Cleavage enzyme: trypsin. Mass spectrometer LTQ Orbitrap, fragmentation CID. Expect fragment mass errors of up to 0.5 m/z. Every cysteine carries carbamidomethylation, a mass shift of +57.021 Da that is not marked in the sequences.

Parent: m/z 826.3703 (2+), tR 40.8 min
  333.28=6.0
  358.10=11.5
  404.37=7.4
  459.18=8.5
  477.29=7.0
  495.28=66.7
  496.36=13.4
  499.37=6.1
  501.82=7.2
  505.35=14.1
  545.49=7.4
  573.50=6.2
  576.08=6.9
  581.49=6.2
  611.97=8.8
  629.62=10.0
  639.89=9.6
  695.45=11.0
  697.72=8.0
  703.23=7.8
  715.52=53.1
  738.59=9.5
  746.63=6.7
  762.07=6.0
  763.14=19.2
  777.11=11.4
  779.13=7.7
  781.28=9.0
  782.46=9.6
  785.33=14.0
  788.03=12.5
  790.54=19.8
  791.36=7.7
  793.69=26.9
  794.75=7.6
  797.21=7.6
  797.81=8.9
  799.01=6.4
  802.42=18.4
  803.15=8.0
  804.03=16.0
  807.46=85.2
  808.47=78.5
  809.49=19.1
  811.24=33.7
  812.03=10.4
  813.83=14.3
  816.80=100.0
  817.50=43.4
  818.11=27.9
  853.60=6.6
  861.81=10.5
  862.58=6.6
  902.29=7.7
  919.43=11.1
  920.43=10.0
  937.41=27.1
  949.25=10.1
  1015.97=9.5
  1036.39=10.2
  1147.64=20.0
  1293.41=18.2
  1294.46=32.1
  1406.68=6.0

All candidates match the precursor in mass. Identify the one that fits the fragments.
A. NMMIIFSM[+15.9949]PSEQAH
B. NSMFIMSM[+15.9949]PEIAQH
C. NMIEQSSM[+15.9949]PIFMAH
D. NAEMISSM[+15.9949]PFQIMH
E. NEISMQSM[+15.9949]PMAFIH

Pick C, NMIEQSSM[+15.9949]PIFMAH.

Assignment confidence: 99%
Peak labels: 358.10 y3, 505.35 y4, 715.52 y6, 949.25 y8, 1036.39 y9, 1293.41 y11, 1406.68 y12, 703.23 b6, 790.54 b7, 937.41 b8, 1147.64 b10, 1294.46 b11, 919.43 b8-H2O, 817.50 precursor-H2O++, 791.36 b7 13C